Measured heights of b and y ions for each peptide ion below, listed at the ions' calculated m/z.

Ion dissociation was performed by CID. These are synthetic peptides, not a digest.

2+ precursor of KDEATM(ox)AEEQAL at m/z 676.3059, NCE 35
203.139 20 y2
331.198 20 y3
373.172 20 b3
444.209 60 b4
460.240 40 y4
511.211 30 b9^2
545.257 250 b5
575.240 170 b10^2
589.283 40 y5
610.759 999 b11^2
660.320 70 y6
692.292 100 b6
763.329 70 b7
807.355 50 y7
892.372 150 b8
908.403 50 y8
979.440 20 y9
1021.414 120 b9
1108.483 10 y10
1149.473 140 b10
1220.510 20 b11

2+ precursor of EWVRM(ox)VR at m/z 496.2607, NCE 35
175.119 152 y1
274.187 65 y2
316.129 22 b2
421.223 239 y3
431.739 999 y6^2
571.299 43 b4
817.403 195 b6

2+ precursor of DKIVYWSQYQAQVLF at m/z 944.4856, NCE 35
279.170 10 y2
357.213 20 b3
378.239 10 y3
456.282 110 b4
506.297 30 y4
510.761 10 b8^2
577.334 20 y5
592.293 10 b9^2
619.345 110 b5
656.322 20 b10^2
691.841 20 b11^2
705.393 40 y6
755.870 130 b12^2
805.424 999 b6
861.946 539 b14^2
868.456 80 y7
886.972 40 y14^2
892.456 100 b7
996.515 40 y8
1020.515 70 b8
1083.547 180 y9
1183.578 80 b9
1269.626 100 y10
1311.637 90 b10
1382.674 80 b11
1432.690 150 y11
1510.733 100 b12
1531.758 10 y12
1609.801 80 b13
1644.842 20 y13

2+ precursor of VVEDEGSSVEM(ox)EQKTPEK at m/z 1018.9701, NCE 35
373.208 999 y3
443.214 222 b4
474.256 666 y4
572.256 222 b5
602.351 333 y5
730.409 444 y6
733.346 444 y13^2
797.867 333 y14^2
855.380 888 y15^2
859.452 333 y7
881.396 111 b16^2
902.410 222 b9
919.902 555 y16^2
945.917 222 b17^2
969.436 888 y17^2
1006.487 555 y8
1031.453 222 b10
1135.530 999 y9
1234.598 333 y10
1307.531 222 b12
1321.630 444 y11
1408.662 111 y12
1435.589 111 b13
1465.684 444 y13
1563.684 222 b14
1664.732 888 b15

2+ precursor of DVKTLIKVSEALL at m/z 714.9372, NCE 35
215.103 10 b2
245.186 50 y2
316.223 20 y3
343.198 70 b3
444.245 110 b4
445.266 50 y4
493.318 30 y9^2
532.298 40 y5
543.842 40 y10^2
557.329 260 b5
592.848 200 b11^2
607.890 460 y11^2
631.366 90 y6
649.390 999 b12^2
657.424 519 y12^2
670.413 549 b6
759.461 330 y7
798.508 130 b7
872.545 340 y8
897.577 240 b8
984.609 210 b9
985.629 240 y9
1086.677 350 y10
1113.651 80 b10
1184.688 140 b11
1214.772 20 y11
1297.773 20 b12

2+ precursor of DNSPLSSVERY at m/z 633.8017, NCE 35
182.081 30 y1
230.077 200 b2
317.109 200 b3
327.166 20 y5^2
338.182 230 y2
370.682 20 y6^2
414.162 40 b4
427.224 20 y7^2
467.225 300 y3
475.751 609 y8^2
519.267 619 y9^2
527.246 160 b5
543.265 519 b10^2
566.293 200 y4
576.288 140 y10^2
614.278 190 b6
653.325 370 y5
701.310 80 b7
740.357 569 y6
800.378 110 b8
853.441 110 y7
929.421 130 b9
950.494 999 y8
1037.526 240 y9
1085.522 200 b10

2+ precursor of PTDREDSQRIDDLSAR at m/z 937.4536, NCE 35
446.272 651 y4
470.236 35 b4
543.252 81 b9^2
561.299 999 y5
580.805 46 y10^2
599.278 116 b5
599.794 35 b10^2
657.308 70 b11^2
676.326 35 y6
702.839 58 y12^2
714.305 581 b6
714.821 163 b12^2
780.890 488 y13^2
789.410 23 y7
801.337 23 b7
814.879 23 b14^2
838.403 23 y14^2
850.398 325 b15^2
888.927 116 y15^2
1085.497 23 b9
1160.602 395 y10
1198.581 23 b10
1275.629 93 y11
1313.608 593 b11
1428.635 256 b12
1699.788 35 b15

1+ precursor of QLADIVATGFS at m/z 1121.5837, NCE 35
411.187 200 y4
428.214 30 b4
482.225 60 y5
541.298 80 b5
581.293 100 y6
640.366 250 b6
694.377 320 y7
711.404 220 b7
809.404 10 y8
812.451 340 b8
869.473 300 b9
880.441 20 y9
1016.541 999 b10

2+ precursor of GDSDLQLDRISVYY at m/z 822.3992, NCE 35
345.145 509 y2
444.213 40 y3
488.199 30 b5
531.245 60 y4
557.280 20 b10^2
600.796 50 b11^2
616.257 50 b6
635.346 20 y10^2
644.329 70 y5
650.331 210 b12^2
692.859 30 y11^2
729.341 100 b7
731.862 679 b13^2
736.375 10 y12^2
793.888 50 y13^2
800.430 140 y6
844.368 40 b8
915.457 110 y7
1000.469 110 b9
1028.541 120 y8
1113.553 260 b10
1156.600 60 y9
1200.585 160 b11
1269.684 20 y10
1299.654 999 b12
1462.717 10 b13

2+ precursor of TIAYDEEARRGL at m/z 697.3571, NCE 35
215.139 38 b2
286.176 132 b3
345.224 75 y3
351.206 57 y6^2
415.728 999 y7^2
473.241 57 y8^2
501.326 19 y4
554.773 170 y9^2
564.266 57 b5
572.363 189 y5
590.291 207 y10^2
603.299 207 b10^2
631.810 94 b11^2
646.833 57 y11^2
822.352 19 b7
830.448 132 y7
945.475 38 y8
1049.490 75 b9

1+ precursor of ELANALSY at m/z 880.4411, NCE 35
314.171 32 b3
382.197 54 y3
428.214 64 b4
453.234 64 y4
499.251 322 b5
567.277 408 y5
612.335 999 b6
638.314 172 y6
699.367 548 b7

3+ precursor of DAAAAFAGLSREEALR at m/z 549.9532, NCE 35
187.071 80 b2
258.108 120 b3
329.146 100 b4
359.240 20 y3
387.217 70 y6^2
400.183 80 b5
430.733 70 y7^2
488.283 220 y4
515.786 140 y9^2
516.267 100 b11^2
580.788 20 b12^2
617.325 100 y5
618.288 70 b7
624.838 330 y11^2
645.310 90 b13^2
660.357 480 y12^2
675.310 20 b8
680.828 20 b14^2
695.875 490 y13^2
731.394 999 y14^2
737.370 20 b15^2
788.394 20 b9
860.458 10 y7
875.426 20 b10

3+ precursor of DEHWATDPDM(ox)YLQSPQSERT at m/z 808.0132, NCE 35
245.077 10 b2
276.167 90 y2
310.654 20 y5^2
320.130 10 b5^2
359.180 90 y6^2
382.136 20 b3
402.696 50 y7^2
405.209 50 y3
428.167 20 b7^2
466.725 30 y8^2
476.693 20 b8^2
492.241 170 y4
523.267 70 y9^2
534.207 10 b9^2
568.215 40 b4
604.799 60 y10^2
607.725 100 b10^2
620.300 70 y5
639.252 80 b5
678.317 110 y11^2
689.256 609 b11^2
717.353 519 y6
735.830 170 y12^2
740.300 270 b6
745.798 999 b12^2
784.357 260 y13^2
841.870 60 y14^2
853.344 509 b14^2
855.327 250 b7
892.394 30 y15^2
901.870 20 b15^2
927.912 30 y16^2
932.443 440 y8
952.380 30 b8
965.899 130 b16^2
1009.415 90 b17^2
1020.952 30 y17^2
1045.527 90 y9
1067.406 70 b9
1073.937 250 b18^2
1089.481 20 y18^2
1151.987 40 b19^2
1154.003 20 y19^2
1208.591 40 y10
1214.442 70 b10
1377.505 60 b11
1490.589 50 b12
1618.648 20 b13
1705.680 10 b14

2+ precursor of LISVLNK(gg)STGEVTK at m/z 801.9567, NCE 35
227.175 20 b2
248.160 60 y2
314.207 50 b3
347.229 120 y3
413.276 70 b4
476.271 80 y4
482.259 40 y8^2
526.360 60 b5
533.293 220 y5
539.280 90 y9^2
595.822 270 y10^2
634.341 230 y6
640.403 50 b6
645.357 230 y11^2
678.380 10 b12^2
688.873 999 y12^2
721.373 729 y7
728.904 30 b13^2
745.415 709 y13^2
882.541 250 b7
963.511 300 y8
969.573 90 b8
1070.620 80 b9
1077.553 739 y9
1127.642 50 b10
1190.638 470 y10
1256.684 100 b11
1289.706 80 y11
1355.753 130 b12
1376.738 200 y12
1456.801 80 b13